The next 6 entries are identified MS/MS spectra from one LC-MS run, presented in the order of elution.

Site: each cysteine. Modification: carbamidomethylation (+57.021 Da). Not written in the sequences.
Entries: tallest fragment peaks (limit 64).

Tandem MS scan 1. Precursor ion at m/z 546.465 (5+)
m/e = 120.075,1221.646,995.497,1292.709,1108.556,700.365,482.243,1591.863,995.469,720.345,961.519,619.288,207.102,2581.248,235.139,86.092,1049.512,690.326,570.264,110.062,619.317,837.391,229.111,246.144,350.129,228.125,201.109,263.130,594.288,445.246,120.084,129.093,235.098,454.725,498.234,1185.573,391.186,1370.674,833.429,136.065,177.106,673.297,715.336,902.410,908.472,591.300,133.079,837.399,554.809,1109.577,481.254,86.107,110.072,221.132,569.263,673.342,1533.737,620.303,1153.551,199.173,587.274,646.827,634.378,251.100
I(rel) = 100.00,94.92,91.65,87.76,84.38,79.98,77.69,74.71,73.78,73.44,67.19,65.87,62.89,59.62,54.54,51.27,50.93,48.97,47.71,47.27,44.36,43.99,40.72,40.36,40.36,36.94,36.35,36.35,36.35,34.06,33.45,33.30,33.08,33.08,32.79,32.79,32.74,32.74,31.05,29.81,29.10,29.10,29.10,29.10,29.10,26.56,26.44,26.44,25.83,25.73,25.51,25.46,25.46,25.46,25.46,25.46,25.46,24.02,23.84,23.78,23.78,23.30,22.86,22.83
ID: FSDIKGTWNHIAYSFGALTHGMFK [high, 99%]
Modified residues: none
Formula: C128H182N32O33S
Calculated mass: 2727.3268 Da
Marked peaks: 110.072 H immonium, 207.102 y5+++, 350.129 b3+, 481.254 y9++, 482.243 y4+, 591.300 b5+, 619.288 y5+, 715.336 y13++, 720.345 y6+, 833.429 y7+, 1049.512 b9+, 1108.556 y10+, 1370.674 b12+, 1533.737 b13+, 2581.248 y23+

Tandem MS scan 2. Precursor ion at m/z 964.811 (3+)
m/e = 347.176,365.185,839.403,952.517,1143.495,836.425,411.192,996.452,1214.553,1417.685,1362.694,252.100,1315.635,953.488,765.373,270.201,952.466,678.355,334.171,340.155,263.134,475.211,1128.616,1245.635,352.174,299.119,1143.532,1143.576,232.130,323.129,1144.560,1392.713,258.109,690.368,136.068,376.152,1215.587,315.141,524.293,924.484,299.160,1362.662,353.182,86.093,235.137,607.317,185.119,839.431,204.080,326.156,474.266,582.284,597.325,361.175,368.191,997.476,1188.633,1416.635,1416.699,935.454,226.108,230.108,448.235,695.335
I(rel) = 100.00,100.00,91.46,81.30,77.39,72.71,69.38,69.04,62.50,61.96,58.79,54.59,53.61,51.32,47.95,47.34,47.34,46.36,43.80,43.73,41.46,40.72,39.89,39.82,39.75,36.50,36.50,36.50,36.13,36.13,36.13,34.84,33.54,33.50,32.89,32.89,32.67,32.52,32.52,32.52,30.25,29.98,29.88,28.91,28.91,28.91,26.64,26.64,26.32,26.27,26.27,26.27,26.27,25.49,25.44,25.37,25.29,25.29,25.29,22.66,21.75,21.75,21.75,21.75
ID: HNIPYDVLPGANALTTAFCASGFLEGR as its M+1 isotope [fairly high, 90%]
Modified residues: only the fixed ones
Formula: C129H195N35O39S
Calculated mass: 2890.4072 Da
Marked peaks: 376.152 internal-PYD, 474.266 y4+, 678.355 y6+, 765.373 y14++, 836.425 y8+, 839.403 b7+, 839.431 b16++, 935.454 b8-NH3+, 996.452 y9+, 1143.532 y10+, 1214.553 y11+, 1215.587 y23++

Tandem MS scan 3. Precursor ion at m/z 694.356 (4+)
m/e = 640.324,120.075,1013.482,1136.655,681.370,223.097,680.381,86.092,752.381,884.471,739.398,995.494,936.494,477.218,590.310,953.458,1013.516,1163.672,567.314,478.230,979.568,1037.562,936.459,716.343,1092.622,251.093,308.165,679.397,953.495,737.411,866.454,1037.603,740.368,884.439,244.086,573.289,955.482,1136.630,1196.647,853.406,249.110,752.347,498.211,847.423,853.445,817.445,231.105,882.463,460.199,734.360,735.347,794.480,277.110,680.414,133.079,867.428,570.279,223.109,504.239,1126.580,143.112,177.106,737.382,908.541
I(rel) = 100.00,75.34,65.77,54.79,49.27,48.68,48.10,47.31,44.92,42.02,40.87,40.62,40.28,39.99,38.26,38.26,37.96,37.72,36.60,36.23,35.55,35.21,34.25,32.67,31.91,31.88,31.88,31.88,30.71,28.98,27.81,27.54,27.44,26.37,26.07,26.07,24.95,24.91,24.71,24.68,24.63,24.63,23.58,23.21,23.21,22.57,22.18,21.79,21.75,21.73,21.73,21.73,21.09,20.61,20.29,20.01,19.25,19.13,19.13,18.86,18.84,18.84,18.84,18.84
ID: TPTGFFTLEFENNLALLNAHHFLK [fairly high, 90%]
Modified residues: none
Formula: C131H192N32O35
Calculated mass: 2773.4228 Da
Marked peaks: 504.239 b5+, 681.370 y5+, 734.360 b7-H2O+, 752.347 b7+, 817.445 y14++, 847.423 b8-H2O+, 866.454 y7+, 882.463 y15-NH3++, 955.482 y16++, 1092.622 y9+, 1163.672 y10+

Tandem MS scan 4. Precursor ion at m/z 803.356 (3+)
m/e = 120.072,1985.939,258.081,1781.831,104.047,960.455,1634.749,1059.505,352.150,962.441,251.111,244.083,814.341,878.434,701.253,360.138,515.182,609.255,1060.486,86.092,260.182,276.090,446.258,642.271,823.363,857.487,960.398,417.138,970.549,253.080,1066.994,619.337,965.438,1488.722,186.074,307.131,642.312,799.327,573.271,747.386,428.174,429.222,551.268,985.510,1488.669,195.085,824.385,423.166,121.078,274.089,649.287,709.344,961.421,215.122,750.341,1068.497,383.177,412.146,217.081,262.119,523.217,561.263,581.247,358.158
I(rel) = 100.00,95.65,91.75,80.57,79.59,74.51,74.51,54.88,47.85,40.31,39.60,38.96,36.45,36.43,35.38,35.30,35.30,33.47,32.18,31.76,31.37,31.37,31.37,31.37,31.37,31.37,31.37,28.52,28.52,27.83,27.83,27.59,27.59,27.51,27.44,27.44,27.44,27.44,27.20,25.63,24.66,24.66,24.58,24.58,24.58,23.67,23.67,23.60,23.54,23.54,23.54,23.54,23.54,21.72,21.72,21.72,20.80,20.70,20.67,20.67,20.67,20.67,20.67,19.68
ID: GSMFGFFFNENAVHDFDDALK [fairly high, 90%]
Modified residues: none
Formula: C111H150N26O33S
Calculated mass: 2407.0579 Da
Marked peaks: 215.122 y4-NH3++, 423.166 b4+, 446.258 y4+, 609.255 b6-H2O+, 960.455 y8+, 1059.505 y9+, 1066.994 y18++, 1634.749 y14+, 1781.831 y15+, 1985.939 y17+

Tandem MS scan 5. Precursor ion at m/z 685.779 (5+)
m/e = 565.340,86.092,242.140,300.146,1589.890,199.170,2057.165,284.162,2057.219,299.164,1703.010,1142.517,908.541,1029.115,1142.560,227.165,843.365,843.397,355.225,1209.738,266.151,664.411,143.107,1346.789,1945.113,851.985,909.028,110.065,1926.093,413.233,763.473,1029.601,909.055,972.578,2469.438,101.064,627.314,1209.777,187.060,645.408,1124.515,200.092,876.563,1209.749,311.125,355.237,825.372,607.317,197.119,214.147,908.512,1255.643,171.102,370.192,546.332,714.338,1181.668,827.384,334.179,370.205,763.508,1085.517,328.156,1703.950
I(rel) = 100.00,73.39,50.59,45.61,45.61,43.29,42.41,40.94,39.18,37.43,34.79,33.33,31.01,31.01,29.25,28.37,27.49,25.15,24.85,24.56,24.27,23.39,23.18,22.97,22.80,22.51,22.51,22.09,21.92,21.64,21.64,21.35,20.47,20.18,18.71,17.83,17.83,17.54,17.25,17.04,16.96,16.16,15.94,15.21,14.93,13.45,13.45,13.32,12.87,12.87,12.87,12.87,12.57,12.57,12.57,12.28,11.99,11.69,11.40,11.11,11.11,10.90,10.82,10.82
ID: GIQAQETDLGELIIQLINEHPVHIVVPAIHK [high, 99%]
Modified residues: none
Formula: C155H254N42O45
Calculated mass: 3423.8878 Da
Marked peaks: 370.205 b4+, 565.340 y5+, 627.314 b6+, 645.408 internal-PVHIVV, 664.411 y6+, 763.473 y7+, 825.372 b8-H2O+, 843.397 b8+, 851.985 y15++, 876.563 y8+, 908.541 y16++, 972.578 y17++, 1029.115 y18++, 1124.515 b11-H2O+, 1142.517 b11+, 1209.749 y11+, 1346.789 y12+, 1589.890 y14+, 1926.093 y17-H2O+, 2057.219 y18+, 2469.438 y22+

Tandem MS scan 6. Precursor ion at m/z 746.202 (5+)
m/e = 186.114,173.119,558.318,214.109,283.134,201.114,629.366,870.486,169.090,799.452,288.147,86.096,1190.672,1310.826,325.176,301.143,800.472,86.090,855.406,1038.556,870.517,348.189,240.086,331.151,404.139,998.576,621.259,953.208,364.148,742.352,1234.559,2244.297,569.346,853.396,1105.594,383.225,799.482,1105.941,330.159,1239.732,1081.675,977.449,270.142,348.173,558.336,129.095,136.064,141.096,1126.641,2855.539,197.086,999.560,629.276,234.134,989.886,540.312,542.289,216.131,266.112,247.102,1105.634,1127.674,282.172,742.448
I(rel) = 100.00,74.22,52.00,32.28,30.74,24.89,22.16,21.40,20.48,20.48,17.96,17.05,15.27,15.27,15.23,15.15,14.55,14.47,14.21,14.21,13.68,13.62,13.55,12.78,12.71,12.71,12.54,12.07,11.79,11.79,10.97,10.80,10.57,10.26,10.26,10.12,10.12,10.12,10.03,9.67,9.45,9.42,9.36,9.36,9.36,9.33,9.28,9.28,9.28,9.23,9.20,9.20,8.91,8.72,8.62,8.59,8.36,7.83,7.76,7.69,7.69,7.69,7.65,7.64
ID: NVSLSIEQYEAIHEAYQILSKALKQAGLAPLNSK [fairly high, 90%]
Modified residues: none
Formula: C167H272N44O52
Calculated mass: 3725.9992 Da
Marked peaks: 86.096 L/I immonium, 216.131 y2-H2O+, 348.189 y3+, 540.312 y5-H2O+, 558.318 y5+, 629.366 y6+, 742.448 y7+, 799.482 y8+, 870.517 y9+, 998.576 y10+, 1038.556 y28+++, 1126.641 y11+, 1190.672 y22++, 1239.732 y12+

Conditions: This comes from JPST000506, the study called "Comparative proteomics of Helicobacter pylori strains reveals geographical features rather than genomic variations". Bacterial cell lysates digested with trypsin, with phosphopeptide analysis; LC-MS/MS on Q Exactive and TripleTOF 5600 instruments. Cleaved with trypsin.